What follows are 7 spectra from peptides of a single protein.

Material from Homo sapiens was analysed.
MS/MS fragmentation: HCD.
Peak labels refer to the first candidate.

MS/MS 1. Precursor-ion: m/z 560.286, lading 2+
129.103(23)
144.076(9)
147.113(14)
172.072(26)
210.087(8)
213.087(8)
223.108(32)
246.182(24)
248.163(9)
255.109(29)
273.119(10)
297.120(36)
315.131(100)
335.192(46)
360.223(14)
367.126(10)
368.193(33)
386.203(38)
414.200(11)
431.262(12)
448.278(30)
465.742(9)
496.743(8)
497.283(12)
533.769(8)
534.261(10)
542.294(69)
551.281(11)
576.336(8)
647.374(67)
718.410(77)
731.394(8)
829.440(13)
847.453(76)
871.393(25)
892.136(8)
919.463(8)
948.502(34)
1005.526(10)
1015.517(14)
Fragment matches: 147.113 y1 +K | 248.163 y2 +T | 335.192 y3 +S | 448.278 y4 +L | 576.336 y5 +Q | 647.374 y6 +A | 718.410 y7 +A | 847.453 y8 +E | 948.502 y9 +T | 1005.526 y10 +G | 172.072 b2 +NG | 273.119 b3 +T | 129.103 y1-H2O | 829.440 y8-H2O | 255.109 b3-H2O | 144.076 a2 | 551.281 p-H2O++
Proposed sequence: NGTEAAQLSTK [firm, 99%]

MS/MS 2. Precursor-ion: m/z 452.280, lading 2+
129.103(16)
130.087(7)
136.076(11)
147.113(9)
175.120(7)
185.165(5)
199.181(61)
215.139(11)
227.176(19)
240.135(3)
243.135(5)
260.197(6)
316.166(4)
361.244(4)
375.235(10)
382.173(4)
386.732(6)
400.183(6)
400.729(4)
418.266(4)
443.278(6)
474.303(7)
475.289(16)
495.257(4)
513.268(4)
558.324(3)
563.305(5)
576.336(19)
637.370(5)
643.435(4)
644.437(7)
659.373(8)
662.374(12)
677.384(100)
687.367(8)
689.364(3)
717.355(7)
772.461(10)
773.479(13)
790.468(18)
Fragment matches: 147.113 y1 +K | 260.197 y2 +L | 361.244 y3 +T | 418.266 y4 +G | 475.289 y5 +G | 576.336 y6 +T | 677.384 y7 +T | 790.468 y8 +L | 227.176 b2 +LL | 129.103 y1-H2O | 130.087 y1-NH3 | 558.324 y6-H2O | 659.373 y7-H2O | 772.461 y8-H2O | 386.732 y8-H2O++ | 199.181 a2 | 443.278 p-H2O++ | 215.139 LT internal
Proposed sequence: LLTTGGTLK [firm, 99%]

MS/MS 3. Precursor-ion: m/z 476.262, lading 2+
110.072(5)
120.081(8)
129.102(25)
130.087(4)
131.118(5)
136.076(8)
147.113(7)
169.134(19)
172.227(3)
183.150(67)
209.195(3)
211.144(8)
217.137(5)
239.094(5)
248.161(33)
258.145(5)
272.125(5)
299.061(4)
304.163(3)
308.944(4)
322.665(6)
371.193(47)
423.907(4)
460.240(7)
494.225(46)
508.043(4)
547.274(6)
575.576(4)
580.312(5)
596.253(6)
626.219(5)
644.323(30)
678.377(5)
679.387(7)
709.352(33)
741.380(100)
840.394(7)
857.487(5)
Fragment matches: 147.113 y1 +K | 248.161 y2 +T | 460.240 y4 +PD | 547.274 y5 +S | 644.323 y6 +P | 322.665 y6++ | 741.380 y7 +P | 371.193 y7++ | 211.144 b2 +PI | 129.102 y1-H2O | 130.087 y1-NH3 | 183.150 a2 | 494.225 PPSPD internal
Proposed sequence: PIPPSPDTK [firm, 99%]

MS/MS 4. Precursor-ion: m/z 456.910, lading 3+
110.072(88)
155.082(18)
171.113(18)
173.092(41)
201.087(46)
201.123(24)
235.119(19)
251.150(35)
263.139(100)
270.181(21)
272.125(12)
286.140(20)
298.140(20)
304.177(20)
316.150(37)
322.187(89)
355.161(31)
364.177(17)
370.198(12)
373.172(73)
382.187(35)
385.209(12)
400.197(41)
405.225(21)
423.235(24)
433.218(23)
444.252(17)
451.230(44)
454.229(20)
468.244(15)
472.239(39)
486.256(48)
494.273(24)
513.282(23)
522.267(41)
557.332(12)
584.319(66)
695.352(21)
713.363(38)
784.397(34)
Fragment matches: 263.139 y2 +PF | 400.197 y3 +H | 513.282 y4 +L | 584.319 y5 +A | 713.363 y6 +E | 784.397 y7 +A | 201.123 b2 +IS | 316.150 b3 +D | 486.256 b5 +LG | 382.187 y3-H2O | 695.352 y6-H2O | 298.140 b3-H2O | 468.244 b5-H2O | 451.230 p-NH3+++ | 171.113 LG internal | 173.092 AE-CO internal | 201.087 AE internal | 235.119 HP internal | 251.150 LH internal | 270.181 LGV internal | 272.125 AEA internal | 286.140 DLG internal | 322.187 ALH internal | 373.172 SDLG internal | 385.209 DLGV internal | 110.072 immonium H
Proposed sequence: ISDLGVAEALHPF [firm, 99%]

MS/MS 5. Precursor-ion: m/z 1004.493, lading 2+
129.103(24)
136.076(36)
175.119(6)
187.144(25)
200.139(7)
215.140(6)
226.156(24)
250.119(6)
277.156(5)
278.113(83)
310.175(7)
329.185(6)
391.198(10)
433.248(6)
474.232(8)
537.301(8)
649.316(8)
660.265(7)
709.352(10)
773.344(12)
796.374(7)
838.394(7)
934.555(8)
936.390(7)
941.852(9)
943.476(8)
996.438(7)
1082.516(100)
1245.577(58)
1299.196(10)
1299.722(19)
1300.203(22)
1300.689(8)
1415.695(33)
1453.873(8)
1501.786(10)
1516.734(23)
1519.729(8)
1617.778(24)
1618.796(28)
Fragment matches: 310.175 y2 +YK | 537.301 y4 +NI | 709.352 y6 +GD | 838.394 y7 +E | 1082.516 y9 +PF | 1245.577 y10 +Y | 1415.695 y12 +GL | 1516.734 y13 +T | 1617.778 y14 +T | 278.113 b2 +YN | 391.198 b3 +I | 129.103 y1-H2O | 474.232 b4-H2O | 250.119 a2 | 187.144 IT-CO internal | 215.140 IT internal | 277.156 LY internal | 329.185 NIT internal | 660.265 PFEGDN internal | 136.076 immonium Y
Proposed sequence: YNITTGLYPFEGDNIYK [firm, 99%]

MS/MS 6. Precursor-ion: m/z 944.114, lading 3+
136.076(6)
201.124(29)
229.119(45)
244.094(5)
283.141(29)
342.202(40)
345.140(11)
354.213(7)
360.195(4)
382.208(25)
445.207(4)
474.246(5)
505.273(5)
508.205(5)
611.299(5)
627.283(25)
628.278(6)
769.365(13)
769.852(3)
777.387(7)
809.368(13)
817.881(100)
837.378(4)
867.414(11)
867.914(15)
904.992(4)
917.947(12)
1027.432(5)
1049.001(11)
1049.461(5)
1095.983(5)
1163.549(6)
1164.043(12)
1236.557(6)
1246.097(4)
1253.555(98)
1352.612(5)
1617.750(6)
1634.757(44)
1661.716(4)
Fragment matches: 360.195 y3 +GQR | 474.246 y4 +N | 611.299 y5 +H | 769.365 y7 +AS | 1253.555 y11 | 627.283 y11++ | 1352.612 y12 +V | 1634.757 y15 +PGQ | 817.881 y15++ | 867.414 y16++ +V | 917.947 y17++ +T | 1049.001 y19++ +DF | 1163.549 y21++ +TQ | 229.119 b2 +DI | 342.202 b3 +I | 505.273 b4 +Y | 1617.750 y15-NH3 | 809.368 y15-NH3++ | 1236.557 y22-NH3++ | 201.124 a2 | 244.094 QD internal | 283.141 PGQ internal | 345.140 TQD internal | 382.208 VPGQ internal | 508.205 YTQD internal | 136.076 immonium Y | 867.914 y16++ isotope | 1164.043 y21++ isotope
Proposed sequence: DIIYTQDFTVPGQVPEEEASHNGQR [firm, 99%]

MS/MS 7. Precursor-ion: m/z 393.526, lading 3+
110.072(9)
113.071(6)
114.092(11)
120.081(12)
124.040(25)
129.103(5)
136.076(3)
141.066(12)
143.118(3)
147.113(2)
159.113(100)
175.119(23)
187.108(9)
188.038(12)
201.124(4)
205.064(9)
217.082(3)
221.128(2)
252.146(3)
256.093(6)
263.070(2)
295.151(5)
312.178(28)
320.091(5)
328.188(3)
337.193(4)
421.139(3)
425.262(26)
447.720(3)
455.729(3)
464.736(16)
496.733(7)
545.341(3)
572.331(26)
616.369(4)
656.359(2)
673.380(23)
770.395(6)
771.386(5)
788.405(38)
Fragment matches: 175.119 y1 +R | 312.178 y2 +H | 425.262 y3 +I | 572.331 y4 +F | 673.380 y5 +T | 337.193 y5++ | 788.405 y6 +D | 496.733 y8++ +GM(ox) | 187.108 b2 +SV | 295.151 y2-NH3 | 328.188 y5-H2O++ | 770.395 y6-H2O | 771.386 y6-NH3 | 464.736 y8-CH4SO++ | 159.113 a2 | 205.064 GM(ox) internal | 217.082 DT internal | 263.070 M(ox)D internal | 320.091 GM(ox)D internal | 421.139 GM(ox)DT internal | 110.072 immonium H | 120.081 immonium F
Proposed sequence: SVGM(ox)DTFIHR [firm, 99%]

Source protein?
Serine/threonine-protein kinase STK11 (STK11, Q15831).

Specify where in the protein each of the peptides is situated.
SVGMDTFIHR (19-28), LLTTGGTLK (183-191), ISDLGVAEALHPF (192-204), YNITTGLYPFEGDNIYK (246-262), PIPPSPDTK (321-329), DIIYTQDFTVPGQVPEEEASHNGQR (359-383), NGTEAAQLSTK (393-403).

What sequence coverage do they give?
The sequence coverage is 94 of 433 residues, equal to 22%.